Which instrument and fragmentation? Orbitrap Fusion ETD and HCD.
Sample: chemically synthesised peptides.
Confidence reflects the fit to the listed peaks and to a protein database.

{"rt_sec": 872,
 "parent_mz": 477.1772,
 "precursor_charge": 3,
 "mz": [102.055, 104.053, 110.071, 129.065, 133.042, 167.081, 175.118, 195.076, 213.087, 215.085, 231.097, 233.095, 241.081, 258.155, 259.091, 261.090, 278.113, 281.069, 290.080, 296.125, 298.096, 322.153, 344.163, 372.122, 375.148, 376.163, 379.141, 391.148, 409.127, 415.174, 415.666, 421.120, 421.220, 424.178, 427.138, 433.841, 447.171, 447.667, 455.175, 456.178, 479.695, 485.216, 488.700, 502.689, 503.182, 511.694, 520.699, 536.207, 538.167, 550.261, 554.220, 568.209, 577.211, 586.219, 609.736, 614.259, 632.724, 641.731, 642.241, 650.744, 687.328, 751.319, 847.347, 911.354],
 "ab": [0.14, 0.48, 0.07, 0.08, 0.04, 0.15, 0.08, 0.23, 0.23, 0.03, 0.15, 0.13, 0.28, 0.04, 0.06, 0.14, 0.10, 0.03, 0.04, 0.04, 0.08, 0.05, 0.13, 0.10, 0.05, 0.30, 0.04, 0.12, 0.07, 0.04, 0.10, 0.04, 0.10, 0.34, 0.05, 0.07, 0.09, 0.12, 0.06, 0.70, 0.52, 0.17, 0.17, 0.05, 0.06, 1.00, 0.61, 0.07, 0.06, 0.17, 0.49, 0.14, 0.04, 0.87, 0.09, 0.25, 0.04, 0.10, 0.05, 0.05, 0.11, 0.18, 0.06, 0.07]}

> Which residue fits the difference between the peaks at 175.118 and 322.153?
Gap of 147.035 observed, consistent with residue mass 147.035 for methionine (M) with oxidation.

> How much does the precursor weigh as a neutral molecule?
Applying (m/z − 1.00728) × 3 yields 1428.510 Da.

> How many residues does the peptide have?
10 residues in total.

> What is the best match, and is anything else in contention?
{"EEMEC(+57.02)HEYM(+15.99)R": "almost certain"}

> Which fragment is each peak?
y1 = 175.118, y2 = 322.153, y3 = 485.216, y4 = 614.259, y5 = 751.319, y5++ = 376.163, y6 = 911.354, y6++ = 456.178, y7++ = 520.699, y8++ = 586.219, y8+++ = 391.148, y9++ = 650.744, b2 = 259.091, y2-CH4SO = 258.155, y3-CH4SO = 421.220, y4-CH4SO = 550.261, y5-CH4SO = 687.328, y5-CH4SO++ = 344.163, y6-CH4SO = 847.347, y6-CH4SO++ = 424.178, y6-H2O++ = 447.171, y6-NH3++ = 447.667, y7-CH4SO++ = 488.700, y7-H2O++ = 511.694, y8-CH4SO++ = 554.220, y8-H2O++ = 577.211, y9-H2O++ = 641.731, b2-H2O = 241.081, b3-H2O = 372.122, a1 = 102.055, a2 = 231.097, internal EM-CO = 233.095, internal EM = 261.090, internal EC(+57.02) = 290.080, internal C(+57.02)H = 298.096, internal EC(+57.02)H-H2O = 409.127, internal MEC(+57.02) = 421.120, internal EC(+57.02)H = 427.138, imm. M = 104.053, imm. H = 110.071, imm. C(cam) = 133.042, y9-H2O++ iso1 = 642.241